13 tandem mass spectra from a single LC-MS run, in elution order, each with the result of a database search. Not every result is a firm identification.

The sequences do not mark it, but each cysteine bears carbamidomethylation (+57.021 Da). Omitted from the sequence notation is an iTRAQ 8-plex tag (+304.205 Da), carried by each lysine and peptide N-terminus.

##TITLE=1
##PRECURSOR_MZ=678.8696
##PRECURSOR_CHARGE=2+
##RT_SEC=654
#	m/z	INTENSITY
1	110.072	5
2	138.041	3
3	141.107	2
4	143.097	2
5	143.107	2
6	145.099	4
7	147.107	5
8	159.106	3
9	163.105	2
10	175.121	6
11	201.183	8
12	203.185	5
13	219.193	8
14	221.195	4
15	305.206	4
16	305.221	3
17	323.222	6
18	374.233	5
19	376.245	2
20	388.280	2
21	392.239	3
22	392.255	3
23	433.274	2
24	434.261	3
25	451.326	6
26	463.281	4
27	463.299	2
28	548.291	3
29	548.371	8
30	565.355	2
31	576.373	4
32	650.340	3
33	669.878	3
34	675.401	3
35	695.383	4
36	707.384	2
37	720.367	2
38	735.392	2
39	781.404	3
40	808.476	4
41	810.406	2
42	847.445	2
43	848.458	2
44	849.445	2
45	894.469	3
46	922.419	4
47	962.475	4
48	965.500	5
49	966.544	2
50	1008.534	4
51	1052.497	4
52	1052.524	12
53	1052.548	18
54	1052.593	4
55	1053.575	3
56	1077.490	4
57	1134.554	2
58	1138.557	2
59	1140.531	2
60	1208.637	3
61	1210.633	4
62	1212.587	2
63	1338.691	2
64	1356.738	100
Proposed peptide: SAIMTTATTR
Posterior probability: 90%
Competing matches: nothing close
Peak assignments:
175.121 → y(1)
650.340 → y(6)
894.469 → y(8)
965.500 → y(9)
392.239 → b(1)
463.281 → b(2)
576.373 → b(3)
548.371 → a(3)
669.878 → precursor-H2O²⁺
1356.738 → precursor

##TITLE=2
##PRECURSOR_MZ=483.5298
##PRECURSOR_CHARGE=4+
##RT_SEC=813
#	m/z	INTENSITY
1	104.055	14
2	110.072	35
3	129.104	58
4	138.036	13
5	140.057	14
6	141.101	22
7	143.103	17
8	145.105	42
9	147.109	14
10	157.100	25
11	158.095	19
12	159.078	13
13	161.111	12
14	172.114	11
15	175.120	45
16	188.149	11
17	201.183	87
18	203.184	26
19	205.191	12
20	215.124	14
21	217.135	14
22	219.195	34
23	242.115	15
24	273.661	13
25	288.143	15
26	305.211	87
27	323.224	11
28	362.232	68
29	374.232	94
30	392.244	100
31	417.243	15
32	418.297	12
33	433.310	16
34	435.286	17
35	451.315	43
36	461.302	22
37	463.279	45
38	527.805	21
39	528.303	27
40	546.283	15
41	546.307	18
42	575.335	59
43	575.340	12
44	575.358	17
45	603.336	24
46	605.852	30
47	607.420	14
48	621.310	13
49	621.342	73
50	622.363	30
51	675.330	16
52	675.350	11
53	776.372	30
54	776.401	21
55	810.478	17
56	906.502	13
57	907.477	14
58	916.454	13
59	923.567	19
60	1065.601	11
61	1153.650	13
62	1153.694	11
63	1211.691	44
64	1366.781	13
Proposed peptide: VSMVGVYGLGGVGK
Posterior probability: 60%
Competing matches: nothing close
Peak assignments:
451.315 → y(1)
607.420 → y(3)
527.805 → y(8)²⁺
1153.694 → y(9)
605.852 → y(10)²⁺
622.363 → b(3)
433.310 → y(1)-H2O
104.055 → immonium M
305.211 → intact tag
528.303 → y(8)²⁺ M+1

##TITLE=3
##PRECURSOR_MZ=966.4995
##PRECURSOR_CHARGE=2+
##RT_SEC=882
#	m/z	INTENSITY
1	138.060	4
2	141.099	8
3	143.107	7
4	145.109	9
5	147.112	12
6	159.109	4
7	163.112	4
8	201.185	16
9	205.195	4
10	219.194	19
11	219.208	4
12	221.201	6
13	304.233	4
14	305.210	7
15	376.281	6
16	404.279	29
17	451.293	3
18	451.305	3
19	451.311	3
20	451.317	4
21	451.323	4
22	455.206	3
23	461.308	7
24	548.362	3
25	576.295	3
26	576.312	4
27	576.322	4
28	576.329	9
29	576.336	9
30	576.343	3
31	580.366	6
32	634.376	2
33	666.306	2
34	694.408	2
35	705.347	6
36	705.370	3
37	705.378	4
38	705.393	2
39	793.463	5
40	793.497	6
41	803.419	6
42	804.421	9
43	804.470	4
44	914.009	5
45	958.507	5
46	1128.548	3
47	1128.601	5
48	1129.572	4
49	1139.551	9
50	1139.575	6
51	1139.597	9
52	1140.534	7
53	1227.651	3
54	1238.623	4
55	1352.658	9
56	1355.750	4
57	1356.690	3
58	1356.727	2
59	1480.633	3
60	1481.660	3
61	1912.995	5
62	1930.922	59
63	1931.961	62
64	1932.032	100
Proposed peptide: VGDEVYGDVNEK
Posterior probability: 99%
Competing matches: nothing close
Peak assignments:
451.317 → y(1)
580.366 → y(2)
694.408 → y(3)
793.463 → y(4)
1128.601 → y(7)
1227.651 → y(8)
1356.690 → y(9)
404.279 → b(1)
461.308 → b(2)
576.329 → b(3)
705.370 → b(4)
1139.551 → b(8)
1238.623 → b(9)
1352.658 → b(10)
376.281 → a(1)
305.210 → intact tag

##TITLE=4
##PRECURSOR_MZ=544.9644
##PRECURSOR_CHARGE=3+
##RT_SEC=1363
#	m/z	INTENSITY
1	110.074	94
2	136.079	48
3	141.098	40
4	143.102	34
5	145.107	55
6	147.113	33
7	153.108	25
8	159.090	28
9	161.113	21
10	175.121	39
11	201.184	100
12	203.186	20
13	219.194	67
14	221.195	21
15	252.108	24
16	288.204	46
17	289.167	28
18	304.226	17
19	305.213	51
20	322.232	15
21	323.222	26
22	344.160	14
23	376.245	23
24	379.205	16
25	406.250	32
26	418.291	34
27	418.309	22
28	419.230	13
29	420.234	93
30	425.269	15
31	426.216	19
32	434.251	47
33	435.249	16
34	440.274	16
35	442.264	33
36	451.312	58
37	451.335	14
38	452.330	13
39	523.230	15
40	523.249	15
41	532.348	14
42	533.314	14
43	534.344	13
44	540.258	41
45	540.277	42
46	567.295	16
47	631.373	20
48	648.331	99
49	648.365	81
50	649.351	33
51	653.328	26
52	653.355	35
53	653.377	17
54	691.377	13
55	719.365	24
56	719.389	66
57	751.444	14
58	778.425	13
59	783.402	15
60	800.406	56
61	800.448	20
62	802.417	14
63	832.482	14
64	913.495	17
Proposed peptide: DLDAIFINHNR as its M+1 isotope
Posterior probability: 90%
Competing matches: nothing close
Peak assignments:
175.121 → y(1)
289.167 → y(2)
426.216 → y(3)
540.258 → y(4)
653.355 → y(5)
800.406 → y(6)
913.495 → y(7)
420.234 → b(1)
533.314 → b(2)
719.389 → b(4)
832.482 → b(5)
523.230 → y(4)-NH3
783.402 → y(6)-NH3
110.074 → immonium H
305.213 → intact tag

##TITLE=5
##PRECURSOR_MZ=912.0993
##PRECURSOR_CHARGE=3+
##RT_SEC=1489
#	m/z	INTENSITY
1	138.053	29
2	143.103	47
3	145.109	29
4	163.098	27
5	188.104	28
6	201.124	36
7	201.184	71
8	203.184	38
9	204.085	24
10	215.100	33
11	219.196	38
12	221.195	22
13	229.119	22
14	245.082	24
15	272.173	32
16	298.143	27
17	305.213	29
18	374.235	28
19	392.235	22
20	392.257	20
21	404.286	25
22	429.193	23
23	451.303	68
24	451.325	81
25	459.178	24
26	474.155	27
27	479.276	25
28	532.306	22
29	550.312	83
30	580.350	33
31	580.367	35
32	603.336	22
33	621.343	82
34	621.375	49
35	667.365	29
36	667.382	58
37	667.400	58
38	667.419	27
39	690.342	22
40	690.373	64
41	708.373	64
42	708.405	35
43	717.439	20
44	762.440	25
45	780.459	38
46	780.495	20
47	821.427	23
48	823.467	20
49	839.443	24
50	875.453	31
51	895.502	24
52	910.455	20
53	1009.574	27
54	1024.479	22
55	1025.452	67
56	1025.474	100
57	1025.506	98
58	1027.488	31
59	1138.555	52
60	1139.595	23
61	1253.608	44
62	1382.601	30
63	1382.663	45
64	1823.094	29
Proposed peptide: SSAASMADIEDVDENDLSEK
Posterior probability: 99%
Competing matches: nothing close
Peak assignments:
451.325 → y(1)
580.367 → y(2)
667.400 → y(3)
895.502 → y(5)
1253.608 → y(8)
479.276 → b(2)
550.312 → b(3)
621.343 → b(4)
708.373 → b(5)
910.455 → b(7)
1025.474 → b(8)
1138.555 → b(9)
1382.663 → b(11)
532.306 → b(3)-H2O
603.336 → b(4)-H2O
690.373 → b(5)-H2O
821.427 → b(6)-H2O
305.213 → intact tag

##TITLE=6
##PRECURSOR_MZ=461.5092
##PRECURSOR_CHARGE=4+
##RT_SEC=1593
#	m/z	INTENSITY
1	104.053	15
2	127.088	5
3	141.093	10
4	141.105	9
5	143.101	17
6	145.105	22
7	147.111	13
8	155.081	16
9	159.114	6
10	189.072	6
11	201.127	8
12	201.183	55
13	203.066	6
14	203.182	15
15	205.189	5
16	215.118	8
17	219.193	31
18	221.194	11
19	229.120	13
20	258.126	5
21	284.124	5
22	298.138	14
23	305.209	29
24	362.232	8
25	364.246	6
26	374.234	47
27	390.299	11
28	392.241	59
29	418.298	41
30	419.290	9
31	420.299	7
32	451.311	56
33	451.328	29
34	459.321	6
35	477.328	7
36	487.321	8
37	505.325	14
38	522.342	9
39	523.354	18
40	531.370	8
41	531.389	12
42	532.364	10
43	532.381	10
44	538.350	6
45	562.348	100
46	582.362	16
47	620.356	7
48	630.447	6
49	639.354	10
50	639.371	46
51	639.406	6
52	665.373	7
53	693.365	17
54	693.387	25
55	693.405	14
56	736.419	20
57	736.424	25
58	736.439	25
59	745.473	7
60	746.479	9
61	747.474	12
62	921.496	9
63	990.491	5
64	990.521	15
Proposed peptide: SIGMIDSVPGMK
Posterior probability: 99%
Competing matches: nothing close
Peak assignments:
451.311 → y(1)
582.362 → y(2)
639.371 → y(3)
736.439 → y(4)
392.241 → b(1)
505.325 → b(2)
562.348 → b(3)
693.387 → b(4)
921.496 → b(6)
487.321 → b(2)-H2O
990.521 → b(7)-H2O
364.246 → a(1)
477.328 → a(2)
104.053 → immonium M
305.209 → intact tag

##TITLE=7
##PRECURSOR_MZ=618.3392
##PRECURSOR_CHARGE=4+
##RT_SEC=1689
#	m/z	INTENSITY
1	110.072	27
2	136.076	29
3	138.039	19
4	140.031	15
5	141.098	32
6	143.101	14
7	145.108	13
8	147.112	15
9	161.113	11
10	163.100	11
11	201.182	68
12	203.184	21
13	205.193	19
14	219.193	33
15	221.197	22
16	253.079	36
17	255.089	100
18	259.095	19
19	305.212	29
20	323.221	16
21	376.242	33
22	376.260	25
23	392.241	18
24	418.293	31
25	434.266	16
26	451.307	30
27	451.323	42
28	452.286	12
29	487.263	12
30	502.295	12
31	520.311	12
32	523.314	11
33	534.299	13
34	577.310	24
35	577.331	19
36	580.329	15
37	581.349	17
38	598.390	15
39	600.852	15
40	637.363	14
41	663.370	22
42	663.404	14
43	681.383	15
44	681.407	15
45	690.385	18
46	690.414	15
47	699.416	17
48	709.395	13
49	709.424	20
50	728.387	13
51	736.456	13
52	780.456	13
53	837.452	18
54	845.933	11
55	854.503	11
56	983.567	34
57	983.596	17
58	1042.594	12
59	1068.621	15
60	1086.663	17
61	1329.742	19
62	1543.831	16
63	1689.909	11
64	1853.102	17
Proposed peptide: AFGTVFDVENPPRGDIK
Posterior probability: 99%
Competing matches: nothing close
Peak assignments:
451.323 → y(1)
736.456 → y(4)
1086.663 → y(7)
600.852 → y(8)²⁺
1329.742 → y(9)
1543.831 → y(11)
376.242 → b(1)
523.314 → b(2)
580.329 → b(3)
681.383 → b(4)
780.456 → b(5)
837.452 → y(12)-NH3²⁺
663.370 → b(4)-H2O
305.212 → intact tag

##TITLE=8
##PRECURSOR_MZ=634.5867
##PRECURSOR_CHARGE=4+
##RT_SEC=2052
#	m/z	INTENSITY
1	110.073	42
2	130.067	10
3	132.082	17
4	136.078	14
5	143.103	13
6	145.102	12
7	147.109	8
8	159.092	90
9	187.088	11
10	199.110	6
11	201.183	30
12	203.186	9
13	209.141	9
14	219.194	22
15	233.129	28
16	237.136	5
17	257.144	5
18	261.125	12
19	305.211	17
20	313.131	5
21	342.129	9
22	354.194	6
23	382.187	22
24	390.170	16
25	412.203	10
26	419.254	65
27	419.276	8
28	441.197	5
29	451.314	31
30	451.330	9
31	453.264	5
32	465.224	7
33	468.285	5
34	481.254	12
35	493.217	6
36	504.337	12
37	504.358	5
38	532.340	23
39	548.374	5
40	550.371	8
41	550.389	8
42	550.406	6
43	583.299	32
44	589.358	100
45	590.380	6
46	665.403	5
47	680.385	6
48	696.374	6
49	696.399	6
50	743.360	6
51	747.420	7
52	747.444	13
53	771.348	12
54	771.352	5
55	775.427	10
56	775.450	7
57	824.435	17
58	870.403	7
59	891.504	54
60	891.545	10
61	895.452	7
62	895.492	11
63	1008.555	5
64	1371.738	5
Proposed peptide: NLGWPYEPFHVPEDVK
Posterior probability: 99%
Competing matches: nothing close
Peak assignments:
451.314 → y(1)
550.389 → y(2)
665.403 → y(3)
891.504 → y(5)
1371.738 → y(9)
419.254 → b(1)
532.340 → b(2)
589.358 → b(3)
775.450 → b(4)
504.337 → a(2)
747.444 → a(4)
237.136 → HV internal
342.129 → PED internal
382.187 → PFH internal
441.197 → VPED internal
481.254 → PFHV internal
110.073 → immonium H
136.078 → immonium Y
159.092 → immonium W
305.211 → intact tag

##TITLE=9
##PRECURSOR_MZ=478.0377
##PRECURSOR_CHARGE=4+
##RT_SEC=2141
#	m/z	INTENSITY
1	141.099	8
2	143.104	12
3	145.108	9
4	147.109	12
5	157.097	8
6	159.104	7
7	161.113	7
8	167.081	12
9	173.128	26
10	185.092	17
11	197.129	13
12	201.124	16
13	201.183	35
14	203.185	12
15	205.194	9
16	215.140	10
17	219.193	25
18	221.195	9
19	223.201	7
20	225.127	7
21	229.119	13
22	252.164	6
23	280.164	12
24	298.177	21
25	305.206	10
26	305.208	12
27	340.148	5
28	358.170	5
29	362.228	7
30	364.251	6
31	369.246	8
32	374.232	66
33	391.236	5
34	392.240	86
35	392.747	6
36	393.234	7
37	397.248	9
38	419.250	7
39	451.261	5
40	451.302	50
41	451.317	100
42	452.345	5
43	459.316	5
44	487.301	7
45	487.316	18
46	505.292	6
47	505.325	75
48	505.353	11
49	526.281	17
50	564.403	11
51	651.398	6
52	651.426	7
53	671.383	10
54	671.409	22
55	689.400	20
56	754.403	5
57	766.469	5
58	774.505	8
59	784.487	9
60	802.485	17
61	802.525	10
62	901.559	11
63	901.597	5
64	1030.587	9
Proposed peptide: SIPSIVELDSLK
Posterior probability: 99%
Competing matches: nothing close
Peak assignments:
451.317 → y(1)
564.403 → y(2)
651.426 → y(3)
766.469 → y(4)
392.240 → b(1)
505.325 → b(2)
689.400 → b(4)
802.485 → b(5)
901.559 → b(6)
1030.587 → b(7)
487.316 → b(2)-H2O
671.409 → b(4)-H2O
784.487 → b(5)-H2O
364.251 → a(1)
526.281 → PSIVE internal
305.208 → intact tag

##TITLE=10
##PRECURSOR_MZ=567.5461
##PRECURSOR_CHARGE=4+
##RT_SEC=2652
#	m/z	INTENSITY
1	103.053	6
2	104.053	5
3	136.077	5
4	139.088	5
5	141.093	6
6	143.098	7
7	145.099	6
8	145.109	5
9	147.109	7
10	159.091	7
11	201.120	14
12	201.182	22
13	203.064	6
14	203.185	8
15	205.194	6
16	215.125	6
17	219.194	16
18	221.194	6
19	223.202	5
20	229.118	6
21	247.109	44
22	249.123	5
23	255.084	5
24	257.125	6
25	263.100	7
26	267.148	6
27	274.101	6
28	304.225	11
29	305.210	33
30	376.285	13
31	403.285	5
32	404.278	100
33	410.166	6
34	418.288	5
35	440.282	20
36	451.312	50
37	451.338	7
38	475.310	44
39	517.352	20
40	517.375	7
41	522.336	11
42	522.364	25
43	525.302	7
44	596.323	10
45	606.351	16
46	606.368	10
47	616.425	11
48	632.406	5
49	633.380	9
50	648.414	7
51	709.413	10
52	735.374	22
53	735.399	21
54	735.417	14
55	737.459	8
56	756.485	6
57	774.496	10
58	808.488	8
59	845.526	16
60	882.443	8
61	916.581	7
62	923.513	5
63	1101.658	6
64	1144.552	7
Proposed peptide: VAMEFFDLSDASQAK
Posterior probability: 99%
Competing matches: nothing close
Peak assignments:
451.312 → y(1)
522.364 → y(2)
737.459 → y(4)
808.488 → y(5)
923.513 → y(6)
404.278 → b(1)
475.310 → b(2)
606.351 → b(3)
735.399 → b(4)
1144.552 → b(7)
633.380 → y(3)-NH3
376.285 → a(1)
274.101 → SDA internal
410.166 → FFD internal
104.053 → immonium M
305.210 → intact tag

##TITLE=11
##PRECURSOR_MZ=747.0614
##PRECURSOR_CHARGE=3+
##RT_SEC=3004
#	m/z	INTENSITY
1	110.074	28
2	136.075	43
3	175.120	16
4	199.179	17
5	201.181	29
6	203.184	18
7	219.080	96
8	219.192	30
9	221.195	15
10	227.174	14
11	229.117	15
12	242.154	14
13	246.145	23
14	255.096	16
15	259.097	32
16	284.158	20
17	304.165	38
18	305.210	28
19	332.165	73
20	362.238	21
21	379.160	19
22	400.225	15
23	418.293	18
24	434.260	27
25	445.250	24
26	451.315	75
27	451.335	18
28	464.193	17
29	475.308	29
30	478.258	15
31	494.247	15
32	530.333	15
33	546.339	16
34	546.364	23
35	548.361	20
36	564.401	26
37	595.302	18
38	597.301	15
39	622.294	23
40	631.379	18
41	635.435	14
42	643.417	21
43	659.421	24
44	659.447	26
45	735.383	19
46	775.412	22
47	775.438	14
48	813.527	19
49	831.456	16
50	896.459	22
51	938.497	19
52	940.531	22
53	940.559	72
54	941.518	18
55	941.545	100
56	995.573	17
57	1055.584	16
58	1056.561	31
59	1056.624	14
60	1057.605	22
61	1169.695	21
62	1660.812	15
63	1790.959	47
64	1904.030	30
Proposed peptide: ELLDYQDNMGILLIER
Posterior probability: 90%
Competing matches: nothing close
Peak assignments:
175.120 → y(1)
304.165 → y(2)
530.333 → y(4)
643.417 → y(5)
813.527 → y(7)
434.260 → b(1)
775.438 → b(4)
938.497 → b(5)
400.225 → y(3)-NH3
136.075 → immonium Y

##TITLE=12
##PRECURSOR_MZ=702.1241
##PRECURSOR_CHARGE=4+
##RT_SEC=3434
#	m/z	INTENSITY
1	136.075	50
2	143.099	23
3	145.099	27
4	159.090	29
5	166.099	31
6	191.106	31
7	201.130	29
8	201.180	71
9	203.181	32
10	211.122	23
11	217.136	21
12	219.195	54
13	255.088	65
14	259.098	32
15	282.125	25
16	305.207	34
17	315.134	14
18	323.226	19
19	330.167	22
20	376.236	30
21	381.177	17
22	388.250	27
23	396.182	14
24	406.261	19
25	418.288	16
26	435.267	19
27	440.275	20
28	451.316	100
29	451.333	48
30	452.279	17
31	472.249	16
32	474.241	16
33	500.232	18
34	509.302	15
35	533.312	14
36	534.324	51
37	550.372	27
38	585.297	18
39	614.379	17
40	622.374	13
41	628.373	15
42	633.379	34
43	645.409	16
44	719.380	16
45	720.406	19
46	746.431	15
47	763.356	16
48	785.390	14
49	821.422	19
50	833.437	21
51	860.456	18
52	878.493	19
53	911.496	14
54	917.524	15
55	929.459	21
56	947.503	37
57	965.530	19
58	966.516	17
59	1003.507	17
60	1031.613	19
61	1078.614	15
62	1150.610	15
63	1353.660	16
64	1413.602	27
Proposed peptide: TQVSTGSIALMAESELADFVK
Posterior probability: 90%
Competing matches: nothing close
Peak assignments:
451.316 → y(1)
406.261 → b(1)
534.324 → b(2)
633.379 → b(3)
720.406 → b(4)
878.493 → b(6)
965.530 → b(7)
1078.614 → b(8)
947.503 → b(7)-H2O

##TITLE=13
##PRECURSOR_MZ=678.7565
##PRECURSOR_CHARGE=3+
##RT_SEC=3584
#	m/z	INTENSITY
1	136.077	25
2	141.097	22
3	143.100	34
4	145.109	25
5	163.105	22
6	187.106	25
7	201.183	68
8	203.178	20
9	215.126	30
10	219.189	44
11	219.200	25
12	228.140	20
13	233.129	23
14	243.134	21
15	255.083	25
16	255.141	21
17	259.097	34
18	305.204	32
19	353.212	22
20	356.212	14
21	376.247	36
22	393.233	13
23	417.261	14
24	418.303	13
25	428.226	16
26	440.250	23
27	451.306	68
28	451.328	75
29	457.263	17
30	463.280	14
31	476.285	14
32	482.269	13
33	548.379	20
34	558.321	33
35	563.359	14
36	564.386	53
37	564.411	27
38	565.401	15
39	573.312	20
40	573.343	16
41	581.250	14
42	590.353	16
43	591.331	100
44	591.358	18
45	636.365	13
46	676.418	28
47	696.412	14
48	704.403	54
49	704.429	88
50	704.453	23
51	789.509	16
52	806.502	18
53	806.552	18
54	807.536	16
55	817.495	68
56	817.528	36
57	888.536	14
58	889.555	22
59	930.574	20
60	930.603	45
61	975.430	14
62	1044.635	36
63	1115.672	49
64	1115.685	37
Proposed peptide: ASQLLLNAIEILK
Posterior probability: 99%
Competing matches: nothing close
Peak assignments:
564.411 → y(2)
376.247 → b(1)
463.280 → b(2)
591.331 → b(3)
704.429 → b(4)
817.495 → b(5)
930.603 → b(6)
1044.635 → b(7)
1115.672 → b(8)
789.509 → y(4)-NH3
451.306 → y(5)-H2O²⁺

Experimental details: In terms of species, the sample is from Arachis hypogaea. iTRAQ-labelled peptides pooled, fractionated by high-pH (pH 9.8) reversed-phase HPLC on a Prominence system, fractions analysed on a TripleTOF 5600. The sample: run type: fraction series; material: shell; extract: high-pH reversed-phase peptide fraction; itraq channels: mixed treatment conditions. The digesting enzyme was trypsin. Source instrument: TripleTOF 5600.